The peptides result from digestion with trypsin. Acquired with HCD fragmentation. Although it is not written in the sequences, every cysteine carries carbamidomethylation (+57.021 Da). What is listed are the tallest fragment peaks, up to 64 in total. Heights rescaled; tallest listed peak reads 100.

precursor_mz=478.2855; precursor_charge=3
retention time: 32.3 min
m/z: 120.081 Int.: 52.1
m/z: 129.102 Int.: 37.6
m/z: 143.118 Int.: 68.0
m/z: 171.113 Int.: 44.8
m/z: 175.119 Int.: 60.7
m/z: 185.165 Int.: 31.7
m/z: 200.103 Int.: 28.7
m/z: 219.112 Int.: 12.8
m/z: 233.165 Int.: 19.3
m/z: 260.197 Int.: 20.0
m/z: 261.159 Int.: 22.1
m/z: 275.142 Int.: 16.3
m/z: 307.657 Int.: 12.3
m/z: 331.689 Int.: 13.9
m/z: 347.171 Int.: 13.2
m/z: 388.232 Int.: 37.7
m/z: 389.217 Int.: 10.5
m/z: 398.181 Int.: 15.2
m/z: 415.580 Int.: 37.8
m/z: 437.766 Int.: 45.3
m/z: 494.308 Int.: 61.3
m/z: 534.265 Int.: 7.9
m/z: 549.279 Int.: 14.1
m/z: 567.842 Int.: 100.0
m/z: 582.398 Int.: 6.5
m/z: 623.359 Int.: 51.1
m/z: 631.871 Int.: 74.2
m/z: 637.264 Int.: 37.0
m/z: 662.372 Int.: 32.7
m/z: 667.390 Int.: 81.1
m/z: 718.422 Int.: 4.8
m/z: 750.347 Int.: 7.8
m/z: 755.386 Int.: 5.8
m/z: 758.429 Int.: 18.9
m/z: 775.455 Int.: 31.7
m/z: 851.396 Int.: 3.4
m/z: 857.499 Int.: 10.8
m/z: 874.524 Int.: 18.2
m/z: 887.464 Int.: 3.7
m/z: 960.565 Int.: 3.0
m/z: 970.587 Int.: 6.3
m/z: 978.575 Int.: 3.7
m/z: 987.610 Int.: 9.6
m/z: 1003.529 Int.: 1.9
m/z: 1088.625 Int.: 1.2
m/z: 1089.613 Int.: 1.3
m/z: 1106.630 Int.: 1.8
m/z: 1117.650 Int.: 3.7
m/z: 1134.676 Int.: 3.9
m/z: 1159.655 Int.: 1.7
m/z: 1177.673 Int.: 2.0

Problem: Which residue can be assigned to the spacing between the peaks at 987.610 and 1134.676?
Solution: Gap of 147.066 observed, consistent with residue mass 147.068 for phenylalanine (F).

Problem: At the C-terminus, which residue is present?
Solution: R = arginine.

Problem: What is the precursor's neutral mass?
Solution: M = (m/z − 1.00728) × 3 = 1431.835 Da.

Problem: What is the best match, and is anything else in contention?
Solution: VAQFLVIYAPRR
Estimated confidence: confident

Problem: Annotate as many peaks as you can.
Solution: 175.119 [y1+], 662.372 [y5+], 331.689 [y5++], 775.455 [y6+], 388.232 [y6++], 874.524 [y7+], 437.766 [y7++], 987.610 [y8+], 494.308 [y8++], 1134.676 [y9+], 567.842 [y9++], 631.871 [y10++], 667.390 [y11++], 171.113 [b2+], 758.429 [y6-NH3+], 857.499 [y7-NH3+], 970.587 [y8-NH3+], 1117.650 [y9-NH3+], 623.359 [y10-NH3++], 143.118 [a2+], 200.103 [internal AQ], 233.165 [internal FL-CO], 261.159 [internal FL], 347.171 [internal AQF], 389.217 [internal QFL], 120.081 [immonium F]

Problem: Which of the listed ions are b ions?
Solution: b2.

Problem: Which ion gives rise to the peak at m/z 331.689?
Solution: You are looking at y5++ at m/z 331.689, which corresponds to the last 5 residues (YAPRR), charge 2+.

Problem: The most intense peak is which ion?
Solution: The signal at m/z 567.842 is annotated y9++: the last 9 residues (FLVIYAPRR), charge 2+.

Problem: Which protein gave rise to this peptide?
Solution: Rab3 GTPase-activating protein non-catalytic subunit (RAB3GAP2, Q9H2M9), residues 461 to 472.